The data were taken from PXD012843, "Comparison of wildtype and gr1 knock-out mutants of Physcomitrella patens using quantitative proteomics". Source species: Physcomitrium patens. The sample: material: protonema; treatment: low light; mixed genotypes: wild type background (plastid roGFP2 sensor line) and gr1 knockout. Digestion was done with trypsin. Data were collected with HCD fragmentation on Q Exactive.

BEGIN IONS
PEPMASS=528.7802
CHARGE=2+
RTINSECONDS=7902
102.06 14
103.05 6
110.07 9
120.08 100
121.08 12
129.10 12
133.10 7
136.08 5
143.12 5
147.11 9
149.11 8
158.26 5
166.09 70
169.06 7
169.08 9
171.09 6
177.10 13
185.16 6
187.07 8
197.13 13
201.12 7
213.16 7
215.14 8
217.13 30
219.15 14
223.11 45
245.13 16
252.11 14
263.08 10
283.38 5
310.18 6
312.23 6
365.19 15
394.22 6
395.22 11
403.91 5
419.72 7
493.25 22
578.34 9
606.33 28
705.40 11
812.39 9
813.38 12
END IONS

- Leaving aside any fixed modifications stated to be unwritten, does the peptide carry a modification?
  None.

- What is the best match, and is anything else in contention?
  NHLQLVEGF
Match confidence: near certain, 99%

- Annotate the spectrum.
  120.08 = imm. F | 166.09 = y1 | 223.11 = y2 | 606.33 = b5 | 493.25 = b4 | 365.19 = b3 | 252.11 = b2 | 102.06 = imm. E | 705.40 = b6 | 110.07 = imm. H | 578.34 = a5 | 187.07 = int. EG | 169.06 = int. EG-18 | 213.16 = int. LV | 185.16 = int. LV-28

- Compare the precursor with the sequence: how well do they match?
  Calculated m/z 528.7773 implies an error of +5.5 ppm.

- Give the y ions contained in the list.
  y1 and y2.